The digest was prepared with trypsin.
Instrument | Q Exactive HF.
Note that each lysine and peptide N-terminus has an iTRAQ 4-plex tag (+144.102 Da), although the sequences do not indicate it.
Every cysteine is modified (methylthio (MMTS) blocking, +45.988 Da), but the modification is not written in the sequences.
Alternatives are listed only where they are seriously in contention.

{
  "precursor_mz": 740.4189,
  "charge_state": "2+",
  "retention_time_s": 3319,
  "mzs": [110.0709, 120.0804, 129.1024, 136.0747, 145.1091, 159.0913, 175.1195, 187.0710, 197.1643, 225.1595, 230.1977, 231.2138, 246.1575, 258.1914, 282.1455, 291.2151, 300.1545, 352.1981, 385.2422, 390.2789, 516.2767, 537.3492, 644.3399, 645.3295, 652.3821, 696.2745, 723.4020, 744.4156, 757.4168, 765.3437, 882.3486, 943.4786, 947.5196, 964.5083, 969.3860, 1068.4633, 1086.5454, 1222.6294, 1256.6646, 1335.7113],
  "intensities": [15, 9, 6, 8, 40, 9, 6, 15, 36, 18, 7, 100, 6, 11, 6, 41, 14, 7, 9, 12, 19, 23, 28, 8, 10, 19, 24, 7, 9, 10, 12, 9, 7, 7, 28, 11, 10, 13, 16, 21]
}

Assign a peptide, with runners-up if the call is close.
LEEQIADFVK
Estimated probability: 99%

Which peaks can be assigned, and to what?
mz,ion
291.2151,y1 +K
390.2789,y2 +V
537.3492,y3 +F
652.3821,y4 +D
723.4020,y5 +A
1222.6294,y9
258.1914,b1 +L
516.2767,b3 +EE
644.3399,b4 +Q
757.4168,b5 +I
943.4786,b7 +AD
947.5196,y7-NH3
230.1977,a1
300.1545,int(IAD)
120.0804,F immonium
145.1091,whole tag

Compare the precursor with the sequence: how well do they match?
The theoretical value, m/z 740.4185, yields a relative error of +0.6 ppm.

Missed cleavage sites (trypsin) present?
Zero.

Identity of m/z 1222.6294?
The peak at m/z 1222.6294 is assigned to y9, which represents the last 9 residues (EEQIADFVK), charge 1+.

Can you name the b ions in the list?
b1, b3, b4, b5 and b7.